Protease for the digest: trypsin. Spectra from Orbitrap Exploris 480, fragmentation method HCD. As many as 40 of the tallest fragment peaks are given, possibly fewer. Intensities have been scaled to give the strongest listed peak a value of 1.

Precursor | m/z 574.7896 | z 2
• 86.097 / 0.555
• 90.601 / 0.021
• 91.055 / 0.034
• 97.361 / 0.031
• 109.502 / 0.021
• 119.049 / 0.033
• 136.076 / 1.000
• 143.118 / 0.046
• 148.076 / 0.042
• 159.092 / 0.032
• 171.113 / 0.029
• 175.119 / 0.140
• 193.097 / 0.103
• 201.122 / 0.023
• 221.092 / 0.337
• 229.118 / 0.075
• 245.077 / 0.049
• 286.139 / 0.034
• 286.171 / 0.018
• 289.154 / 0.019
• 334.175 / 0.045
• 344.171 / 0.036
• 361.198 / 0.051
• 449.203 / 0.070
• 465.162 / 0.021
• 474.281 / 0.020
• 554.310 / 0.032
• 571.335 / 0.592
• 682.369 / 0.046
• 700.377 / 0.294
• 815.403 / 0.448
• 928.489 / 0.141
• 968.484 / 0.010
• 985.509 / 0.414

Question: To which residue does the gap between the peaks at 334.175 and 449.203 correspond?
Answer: The peaks are 115.028 apart, matching aspartate (D) with residue mass 115.027.

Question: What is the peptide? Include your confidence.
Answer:
1. YGLDEPLWR (confidence 99%)

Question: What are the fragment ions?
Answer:
y1: 175.119
y2: 361.198
y3: 474.281
y4: 571.335
y4++: 286.171
y5: 700.377
y6: 815.403
y7: 928.489
y8: 985.509
b2: 221.092
b3: 334.175
b4: 449.203
y2-NH3: 344.171
y4-NH3: 554.310
y5-H2O: 682.369
y8-NH3: 968.484
a2: 193.097
int. GL-CO: 143.118
int. GL: 171.113
int. LD-CO: 201.122
int. LD: 229.118
int. DE: 245.077
int. GLD: 286.139
immonium L/I: 86.097
immonium Y: 136.076
immonium W: 159.092

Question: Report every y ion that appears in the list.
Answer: y1, y2, y3, y4, y5, y6, y7 and y8.

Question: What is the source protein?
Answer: Binding-protein-dependent transport systems inner membrane component (Pden_1327, A1B1N8), residues 53 to 61.

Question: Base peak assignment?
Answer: What appears at m/z 136.076 is immonium Y, namely the immonium ion of tyrosine.

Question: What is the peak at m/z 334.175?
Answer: The peak at m/z 334.175 is b3: the first 3 residues (YGL), charge 1+.